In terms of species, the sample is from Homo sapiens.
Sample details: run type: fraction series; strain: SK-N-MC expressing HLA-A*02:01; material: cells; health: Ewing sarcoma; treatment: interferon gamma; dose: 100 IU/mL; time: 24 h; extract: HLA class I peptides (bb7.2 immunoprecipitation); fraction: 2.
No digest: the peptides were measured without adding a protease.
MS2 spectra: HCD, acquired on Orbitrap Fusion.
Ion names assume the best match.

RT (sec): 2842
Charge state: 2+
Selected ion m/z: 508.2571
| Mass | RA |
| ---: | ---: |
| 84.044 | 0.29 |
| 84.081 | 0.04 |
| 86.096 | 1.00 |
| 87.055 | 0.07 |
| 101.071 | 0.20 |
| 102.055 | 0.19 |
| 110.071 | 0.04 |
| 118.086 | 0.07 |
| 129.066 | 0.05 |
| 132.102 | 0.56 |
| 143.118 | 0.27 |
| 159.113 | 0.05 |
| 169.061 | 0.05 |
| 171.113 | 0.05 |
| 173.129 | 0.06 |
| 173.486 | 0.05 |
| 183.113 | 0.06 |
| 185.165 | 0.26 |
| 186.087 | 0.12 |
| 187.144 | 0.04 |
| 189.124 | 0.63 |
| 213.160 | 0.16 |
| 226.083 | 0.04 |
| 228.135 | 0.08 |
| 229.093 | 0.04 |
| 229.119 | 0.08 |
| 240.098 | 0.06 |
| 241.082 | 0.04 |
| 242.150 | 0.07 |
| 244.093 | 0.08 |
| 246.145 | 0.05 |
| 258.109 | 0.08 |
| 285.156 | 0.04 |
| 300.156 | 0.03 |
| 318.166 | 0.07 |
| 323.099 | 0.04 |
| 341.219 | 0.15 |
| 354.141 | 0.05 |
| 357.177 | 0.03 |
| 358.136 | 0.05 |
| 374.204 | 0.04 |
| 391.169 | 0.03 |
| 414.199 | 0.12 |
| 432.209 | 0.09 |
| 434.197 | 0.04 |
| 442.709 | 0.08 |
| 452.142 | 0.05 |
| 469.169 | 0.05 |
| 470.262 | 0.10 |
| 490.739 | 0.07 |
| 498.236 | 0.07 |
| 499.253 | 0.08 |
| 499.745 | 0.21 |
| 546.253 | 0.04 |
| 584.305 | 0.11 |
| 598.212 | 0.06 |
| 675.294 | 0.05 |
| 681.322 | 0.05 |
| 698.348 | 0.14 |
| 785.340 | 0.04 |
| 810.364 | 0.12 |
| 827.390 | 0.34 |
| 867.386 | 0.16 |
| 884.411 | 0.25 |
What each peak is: immonium E-H2O = 84.044, immonium L/I = 86.096, immonium N = 87.055, immonium Q = 101.071, immonium E = 102.055, y1 = 132.102, y2-H2O = 171.113, a2 = 185.165, y2 = 189.124, b2 = 213.160, int EN-H2O = 226.083, int NN = 229.093, int QE-H2O = 240.098, int LQ = 242.150, int EN = 244.093, int QE = 258.109, y3-H2O = 300.156, y3 = 318.166, b3 = 341.219, int ENN = 358.136, y4-H2O = 414.199, y4 = 432.209, b4 = 470.262, p-H2O++ = 499.253, p-NH3++ = 499.745, y5 = 546.253, b5 = 584.305, y6 = 675.294, b6-NH3 = 681.322, b6 = 698.348, y7-H2O = 785.340, b7-NH3 = 810.364, b7 = 827.390, b8-NH3 = 867.386, b8 = 884.411
Ranked matches: {"VLQENNEGL": "99%"}
Share of listed intensity explained: 77%; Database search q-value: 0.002; Protein's organism: Homo sapiens; Residues whose order the peaks leave open: V1-L2